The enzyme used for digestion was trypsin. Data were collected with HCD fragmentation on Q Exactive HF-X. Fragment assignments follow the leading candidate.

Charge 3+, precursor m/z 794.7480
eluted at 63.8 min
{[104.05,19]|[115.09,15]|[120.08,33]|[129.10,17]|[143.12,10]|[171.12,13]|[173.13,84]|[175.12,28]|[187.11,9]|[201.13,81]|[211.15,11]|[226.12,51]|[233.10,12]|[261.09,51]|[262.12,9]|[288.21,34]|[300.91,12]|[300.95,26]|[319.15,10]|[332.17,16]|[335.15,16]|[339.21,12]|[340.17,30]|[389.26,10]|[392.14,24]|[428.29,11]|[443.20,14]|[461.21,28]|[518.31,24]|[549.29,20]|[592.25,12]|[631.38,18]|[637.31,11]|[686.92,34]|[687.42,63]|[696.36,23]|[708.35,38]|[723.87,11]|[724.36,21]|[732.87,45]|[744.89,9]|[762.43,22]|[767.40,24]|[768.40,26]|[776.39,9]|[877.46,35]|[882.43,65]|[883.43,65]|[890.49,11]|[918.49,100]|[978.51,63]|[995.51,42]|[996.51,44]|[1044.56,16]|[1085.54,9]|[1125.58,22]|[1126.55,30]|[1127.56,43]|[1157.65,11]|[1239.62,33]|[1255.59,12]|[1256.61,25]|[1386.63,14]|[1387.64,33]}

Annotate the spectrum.
* 175.12 = y1
* 288.21 = y2
* 389.26 = y3
* 518.31 = y4
* 631.38 = y5
* 762.43 = y6
* 877.46 = y7
* 978.51 = y8
* 1125.58 = y9
* 1239.62 = y10
* 732.87 = y12(2+)
* 1127.56 = y19(2+)
* 637.31 = b5
* 708.35 = b6
* 918.49 = b8
* 723.87 = y12-H2O(2+)
* 724.36 = y12-NH3(2+)
* 339.21 = internal LPQ
* 340.17 = internal PQN
* 461.21 = internal TDMI
* 104.05 = M immonium
* 120.08 = F immonium

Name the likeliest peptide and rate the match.
KMTFEAPLPQNFTDMIETLR (0.99)

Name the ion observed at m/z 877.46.
At m/z 877.46 the ion is y7, which denotes the last 7 residues (DMIETLR), charge 1+.

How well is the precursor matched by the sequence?
Referenced to the computed m/z of 794.7326, the error is +19.4 ppm.

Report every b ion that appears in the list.
b5, b6 and b8.

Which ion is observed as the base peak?
The identity of the m/z 918.49 peak is b8: the first 8 residues (KMTFEAPL), charge 1+.